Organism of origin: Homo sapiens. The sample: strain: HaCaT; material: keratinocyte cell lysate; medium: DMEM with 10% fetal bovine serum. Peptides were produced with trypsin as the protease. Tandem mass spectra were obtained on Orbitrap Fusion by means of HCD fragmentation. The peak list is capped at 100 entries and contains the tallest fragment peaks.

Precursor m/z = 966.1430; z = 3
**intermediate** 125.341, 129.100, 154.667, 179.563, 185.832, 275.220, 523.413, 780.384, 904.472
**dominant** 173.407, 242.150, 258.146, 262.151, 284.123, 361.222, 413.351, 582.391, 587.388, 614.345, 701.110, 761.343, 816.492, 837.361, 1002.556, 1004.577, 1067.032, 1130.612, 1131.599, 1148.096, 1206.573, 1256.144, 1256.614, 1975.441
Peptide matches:
1. SGLQTDYATEKESADGLQGETQLLVSR | fairly confident, 90%
Modified residues: none; Elemental formula: C121H198N34O48; Intensity explained: 32%; Backbone bonds with an ion: 8 of 26; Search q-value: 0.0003; Neutral mass: 2895.407 Da; Order taken from the database: S1-L3, Q4-D6, Y7-L17, G19-E20, T21-Q22, S26-R27
Marked peaks:
ion	m/z
b3	258.15
y2	262.15
y3	361.22
y5	587.39
y7	816.49
y9	1002.56
y10	1130.61
y21^2+	1148.10